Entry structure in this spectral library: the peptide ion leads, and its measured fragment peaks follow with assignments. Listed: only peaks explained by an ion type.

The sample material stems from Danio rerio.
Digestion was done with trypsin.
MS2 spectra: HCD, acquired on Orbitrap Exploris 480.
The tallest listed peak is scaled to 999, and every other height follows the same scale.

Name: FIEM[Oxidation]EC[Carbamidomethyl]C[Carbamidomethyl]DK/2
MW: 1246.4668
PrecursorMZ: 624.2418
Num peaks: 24
120.081 786 imm. F
129.102 99 y1-H2O
133.043 19 imm. C(cam)
147.113 57 y1
215.140 35 internal IE-CO
233.165 999 a2
243.136 35 internal IE
259.075 73 internal EM[Oxidation]-H2O
261.160 175 b2
262.141 47 y2
277.087 30 internal EM[Oxidation]
390.202 46 b3
422.172 121 y3
436.097 40 internal C[Carbamidomethyl]C[Carbamidomethyl]D
582.202 195 y4
693.234 85 y5-H2O
711.243 238 y5
794.282 158 y6-CH4SO
858.279 205 y6
923.324 525 y7-CH4SO
969.309 129 y7-H2O
987.323 570 y7
1036.404 66 y8-CH4SO
1100.414 63 y8
Match confidence: 0.99